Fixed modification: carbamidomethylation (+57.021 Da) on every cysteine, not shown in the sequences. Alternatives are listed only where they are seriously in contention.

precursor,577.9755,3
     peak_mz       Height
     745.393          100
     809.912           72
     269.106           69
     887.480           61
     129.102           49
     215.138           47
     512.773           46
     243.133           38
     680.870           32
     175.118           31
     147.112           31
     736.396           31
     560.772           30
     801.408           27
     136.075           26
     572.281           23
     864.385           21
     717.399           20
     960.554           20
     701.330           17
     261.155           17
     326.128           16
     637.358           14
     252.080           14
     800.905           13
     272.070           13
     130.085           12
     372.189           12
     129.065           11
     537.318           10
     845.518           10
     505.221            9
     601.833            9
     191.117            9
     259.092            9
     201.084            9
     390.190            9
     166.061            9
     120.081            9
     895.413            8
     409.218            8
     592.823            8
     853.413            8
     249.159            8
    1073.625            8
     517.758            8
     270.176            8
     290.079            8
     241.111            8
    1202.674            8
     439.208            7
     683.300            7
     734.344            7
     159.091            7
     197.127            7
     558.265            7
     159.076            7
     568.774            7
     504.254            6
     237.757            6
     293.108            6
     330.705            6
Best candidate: IEESAEIDKDSVIKR, firm
PTMs: none
Mass error: -0.2 ppm
Intensity explained: 42%
Cleavages seen: 9 of 14
Source protein: Translation initiation factor eIF2B subunit gamma (eif-2Bgamma, P80361)
Species: Caenorhabditis elegans
Observed mass: 1730.905 Da
Order taken from the database: K9-K14
Annotation:
int. SA 159.076
y1 175.118
int. AE 201.084
a2 215.138
b2 243.133
int. EE 259.092
y9++ 537.318
y10++ 601.833
y11++ 637.358
y12++ 680.870
y13-H2O++ 736.396
y13++ 745.393
y14-H2O++ 800.905
y14-NH3++ 801.408
y14++ 809.912
y7 845.518
y8 960.554
y9 1073.625
y10 1202.674

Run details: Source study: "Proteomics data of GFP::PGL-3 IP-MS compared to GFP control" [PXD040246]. organism=Caenorhabditis elegans. The sample: material: embryos; treatment: heat stress (26 °C); extract: GFP-Trap immunoprecipitation. The digest was prepared with trypsin. Fragment spectra were generated by HCD and measured on Orbitrap Exploris 480.